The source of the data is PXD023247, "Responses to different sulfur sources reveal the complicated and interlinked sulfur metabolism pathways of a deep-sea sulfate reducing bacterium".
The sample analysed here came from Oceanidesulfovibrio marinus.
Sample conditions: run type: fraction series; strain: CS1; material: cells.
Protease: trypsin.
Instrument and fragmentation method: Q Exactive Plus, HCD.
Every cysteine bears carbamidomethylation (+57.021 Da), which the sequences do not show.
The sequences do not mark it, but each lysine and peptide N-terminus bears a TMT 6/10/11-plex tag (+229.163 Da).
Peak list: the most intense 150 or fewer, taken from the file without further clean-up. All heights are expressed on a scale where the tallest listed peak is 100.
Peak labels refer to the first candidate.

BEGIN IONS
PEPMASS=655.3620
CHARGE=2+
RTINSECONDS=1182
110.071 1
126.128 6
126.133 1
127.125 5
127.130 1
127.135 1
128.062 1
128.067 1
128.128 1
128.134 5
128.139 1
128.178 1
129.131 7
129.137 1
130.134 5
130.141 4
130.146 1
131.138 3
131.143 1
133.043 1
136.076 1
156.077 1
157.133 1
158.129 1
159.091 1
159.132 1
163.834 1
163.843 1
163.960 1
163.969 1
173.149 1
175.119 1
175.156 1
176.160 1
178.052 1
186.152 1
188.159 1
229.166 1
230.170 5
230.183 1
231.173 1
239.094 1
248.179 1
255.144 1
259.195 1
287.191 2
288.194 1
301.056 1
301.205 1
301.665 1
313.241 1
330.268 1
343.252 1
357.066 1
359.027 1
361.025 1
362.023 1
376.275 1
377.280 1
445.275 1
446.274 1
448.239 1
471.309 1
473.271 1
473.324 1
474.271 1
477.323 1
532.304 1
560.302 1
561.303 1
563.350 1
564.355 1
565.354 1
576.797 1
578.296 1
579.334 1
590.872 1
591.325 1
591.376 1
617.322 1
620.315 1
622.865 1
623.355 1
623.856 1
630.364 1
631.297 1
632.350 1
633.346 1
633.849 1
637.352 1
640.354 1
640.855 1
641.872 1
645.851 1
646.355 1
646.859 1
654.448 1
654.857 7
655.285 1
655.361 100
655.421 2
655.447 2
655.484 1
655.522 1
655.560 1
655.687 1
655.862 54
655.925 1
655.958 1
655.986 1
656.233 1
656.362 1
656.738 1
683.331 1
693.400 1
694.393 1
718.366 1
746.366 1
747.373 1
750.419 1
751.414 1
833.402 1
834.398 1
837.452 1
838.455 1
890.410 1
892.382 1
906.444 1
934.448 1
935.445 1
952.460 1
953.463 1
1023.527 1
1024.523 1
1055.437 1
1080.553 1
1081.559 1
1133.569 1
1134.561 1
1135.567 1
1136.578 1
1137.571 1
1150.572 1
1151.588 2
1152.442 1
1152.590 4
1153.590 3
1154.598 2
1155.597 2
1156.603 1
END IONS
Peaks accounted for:
- y1, 376.275
- y2, 477.323
- y3, 564.355
- y4, 693.400
- y5, 750.419
- y6, 837.452
- y7, 1023.527
- b1, 287.191
- b2, 473.271
- b3, 560.302
- b4, 617.322
- b5, 746.366
- b6, 833.402
- b7, 934.448
- a1, 259.195
- a2, 445.275
- a3, 532.304
- a5, 718.366
- prec-H2O++, 646.355
- prec++, 655.361
- immonium W, 159.091
- tag ion, 230.170
- tag reporter, 126.128
- tag reporter, 126.133
- tag reporter, 127.125
- tag reporter, 127.130
- tag reporter, 127.135
- tag reporter, 128.128
- tag reporter, 128.134
- tag reporter, 128.139
- tag reporter, 129.131
- tag reporter, 129.137
- tag reporter, 130.134
- tag reporter, 130.141
- tag reporter, 130.146
- tag reporter, 131.138
- tag reporter, 131.143
- tag ion M+1, 231.173
- b1 M+1, 288.194
- y1 M+1, 377.280
- a2 M+1, 446.274
- b2 M+1, 474.271
- b3 M+1, 561.303
- y3 M+1, 565.354
- prec-H2O++ M+1, 646.859
- b5 M+1, 747.373
- b6 M+1, 834.398
- y6 M+1, 838.455
- b7 M+1, 935.445
- y7 M+1, 1024.523
Call: GWSGESTK
Match probability: 0.99
Theoretical neutral mass: 1308.7080 Da
Matched intensity: 61%
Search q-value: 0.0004
From protein: FprA family A-type flavoprotein (DQK91_13865, A0A6P1ZEH7)
Protein positions: 347-354